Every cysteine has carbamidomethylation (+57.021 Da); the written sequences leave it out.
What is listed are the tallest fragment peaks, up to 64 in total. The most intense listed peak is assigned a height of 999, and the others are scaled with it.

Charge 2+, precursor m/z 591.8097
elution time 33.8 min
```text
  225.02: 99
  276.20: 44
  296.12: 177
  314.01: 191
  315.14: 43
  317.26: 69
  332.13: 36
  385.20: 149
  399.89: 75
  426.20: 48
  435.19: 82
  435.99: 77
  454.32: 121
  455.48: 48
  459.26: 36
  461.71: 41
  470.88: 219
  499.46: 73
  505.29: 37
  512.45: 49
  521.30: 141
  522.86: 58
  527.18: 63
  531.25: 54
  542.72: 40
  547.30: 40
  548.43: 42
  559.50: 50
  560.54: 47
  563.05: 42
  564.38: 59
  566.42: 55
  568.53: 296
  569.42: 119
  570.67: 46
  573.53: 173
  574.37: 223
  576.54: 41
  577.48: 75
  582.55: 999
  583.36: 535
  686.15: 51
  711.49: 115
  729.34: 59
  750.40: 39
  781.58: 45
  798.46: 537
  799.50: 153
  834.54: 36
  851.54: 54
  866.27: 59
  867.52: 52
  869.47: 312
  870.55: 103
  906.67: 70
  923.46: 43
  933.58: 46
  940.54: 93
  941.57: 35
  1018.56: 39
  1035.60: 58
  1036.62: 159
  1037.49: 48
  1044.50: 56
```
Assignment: (+27.99)-ITAASQEHGLK
Certainty: 0.90
Formula: C50H83N15O18
Backbone bonds with an ion: 8 of 10
Protein's organism: Homo sapiens
Residues whose order the peaks leave open: Q6-E7, G9-L10
Identified fragments: 317.26 is y3+, 454.32 is y4+, 711.49 is y6+, 798.46 is y7+, 869.47 is y8+, 435.19 is y8++, 940.54 is y9+, 470.88 is y9++, 521.30 is y10++, 385.20 is b4+, 729.34 is b7+, 1036.62 is b10+, 566.42 is y5-NH3+, 851.54 is y8-H2O+, 225.02 is b2-H2O+, 296.12 is b3-H2O+, 1018.56 is b10-H2O+, 582.55 is precursor-H2O++, 455.48 is y4+ iso1, 799.50 is y7+ iso1, 870.55 is y8+ iso1, 941.57 is y9+ iso1, 1037.49 is b10+ iso1

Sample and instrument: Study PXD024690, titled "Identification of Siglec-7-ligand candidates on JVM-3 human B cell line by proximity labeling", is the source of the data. Sample from Homo sapiens. The sample: strain: JVM-3; material: cells; treatment: Siglec-7(R124A)-Fc binding-deficient control bait; extract: streptavidin pull-down of proximity-biotinylated proteins. The digesting enzyme was trypsin. Which instrument and fragmentation? LTQ Orbitrap Elite and CID. Expect fragment mass errors of up to 0.5 m/z.